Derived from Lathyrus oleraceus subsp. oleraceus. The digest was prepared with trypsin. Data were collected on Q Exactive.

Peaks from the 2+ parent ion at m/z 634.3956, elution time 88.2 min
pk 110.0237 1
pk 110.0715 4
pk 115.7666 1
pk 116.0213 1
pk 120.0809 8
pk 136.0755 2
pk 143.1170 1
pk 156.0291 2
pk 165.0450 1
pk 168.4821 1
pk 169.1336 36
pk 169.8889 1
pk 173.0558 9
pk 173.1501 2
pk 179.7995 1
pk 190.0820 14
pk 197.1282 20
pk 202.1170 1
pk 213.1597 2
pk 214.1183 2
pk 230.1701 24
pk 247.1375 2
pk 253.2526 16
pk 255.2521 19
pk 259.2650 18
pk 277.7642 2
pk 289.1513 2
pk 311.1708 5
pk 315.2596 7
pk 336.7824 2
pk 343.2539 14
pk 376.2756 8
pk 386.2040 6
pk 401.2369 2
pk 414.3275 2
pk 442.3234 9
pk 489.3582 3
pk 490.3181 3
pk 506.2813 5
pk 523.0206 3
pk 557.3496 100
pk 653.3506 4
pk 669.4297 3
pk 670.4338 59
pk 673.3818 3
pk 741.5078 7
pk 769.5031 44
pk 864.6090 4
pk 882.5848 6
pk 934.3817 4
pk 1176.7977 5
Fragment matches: 557.3496 is b3 | 670.4338 is b4 | 769.5031 is b5 | 169.1336 is internal PV-CO | 230.1701 is tag ion | 197.1282 is internal PV | 190.0820 is y2 | 343.2539 is b1 | 442.3234 is b2 | 173.0558 is y2-NH3 | 741.5078 is a5 | 315.2596 is a1 | 882.5848 is b6 | 386.2040 is y4 | 311.1708 is internal PVN | 289.1513 is y3 | 414.3275 is a2 | 214.1183 is internal VN | 213.1597 is internal LV
ID: [TMT6plex]-LVDLVIPVNG
Confidence in the match: confident, 99%
Lower-ranked matches: -
Modified residues: a TMT 6/10/11-plex tag on the N-terminus
Monoisotopic mass: 1266.7750 Da
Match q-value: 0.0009
Order not shown by the fragments: N9-G10